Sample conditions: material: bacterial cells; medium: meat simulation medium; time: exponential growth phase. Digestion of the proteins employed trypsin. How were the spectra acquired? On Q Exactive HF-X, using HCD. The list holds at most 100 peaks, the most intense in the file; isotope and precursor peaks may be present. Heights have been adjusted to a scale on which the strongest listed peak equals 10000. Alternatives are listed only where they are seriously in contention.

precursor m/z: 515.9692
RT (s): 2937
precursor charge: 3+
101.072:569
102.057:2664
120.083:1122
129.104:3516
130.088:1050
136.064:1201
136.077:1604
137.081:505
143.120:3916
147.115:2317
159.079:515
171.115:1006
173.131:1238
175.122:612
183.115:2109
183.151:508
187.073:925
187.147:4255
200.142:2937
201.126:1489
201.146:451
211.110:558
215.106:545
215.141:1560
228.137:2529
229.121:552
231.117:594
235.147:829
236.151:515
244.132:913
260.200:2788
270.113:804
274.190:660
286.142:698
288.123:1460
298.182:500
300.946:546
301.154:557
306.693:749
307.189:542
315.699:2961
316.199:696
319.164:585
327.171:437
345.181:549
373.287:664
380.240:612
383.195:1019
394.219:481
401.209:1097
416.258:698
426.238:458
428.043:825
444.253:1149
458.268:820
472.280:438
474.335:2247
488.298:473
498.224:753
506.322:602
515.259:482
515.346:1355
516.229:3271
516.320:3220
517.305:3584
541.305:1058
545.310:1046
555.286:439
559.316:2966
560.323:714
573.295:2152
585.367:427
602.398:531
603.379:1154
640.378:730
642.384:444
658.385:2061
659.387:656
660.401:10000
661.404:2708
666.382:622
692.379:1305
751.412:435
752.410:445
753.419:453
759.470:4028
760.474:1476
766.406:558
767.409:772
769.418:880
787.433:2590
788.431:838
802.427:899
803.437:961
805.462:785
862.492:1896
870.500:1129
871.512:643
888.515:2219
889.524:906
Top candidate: TLKDTVEVGETILK
Posterior probability: 0.99
Formula: C68H120N16O24 | Calculated mass: 1544.8661 Da | Matched intensity: 57% | Backbone bonds with an ion: 11 of 13 | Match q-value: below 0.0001 | Stretches of unproven order: T1-L2, K3-D4
Interpreted peaks: 102.057 [imm. E], 129.104 [y1-H2O], 130.088 [y1-NH3], 147.115 [y1], 159.079 [int. GE-CO], 173.131 [int. TV-CO], 183.115 [int. TV-H2O], 187.073 [int. GE], 187.147 [y3^2], 201.126 [int. TV], 211.110 [int. VE-H2O], 215.141 [b2], 229.121 [int. VE], 244.132 [int. KD], 260.200 [y2], 270.113 [int. GET-H2O], 286.142 [int. EVG], 288.123 [int. GET], 327.171 [int. KDT-H2O], 345.181 [int. KDT], 373.287 [y3], 380.240 [y7^2], 394.219 [b7^2], 401.209 [int. GETI], 444.253 [int. KDTV], 458.268 [b4], 474.335 [y4], 541.305 [b5-H2O], 559.316 [b5], 560.323 [b5 13C], 585.367 [y5-H2O], 603.379 [y5], 640.378 [b6-H2O], 642.384 [y6-H2O], 658.385 [b6], 659.387 [b6 13C], 660.401 [y6], 661.404 [y6 13C], 666.382 [y12^2], 759.470 [y7], 760.474 [y7 13C], 769.418 [b7-H2O], 787.433 [b7], 788.431 [b7 13C], 870.500 [y8-H2O], 888.515 [y8], 889.524 [y8 13C]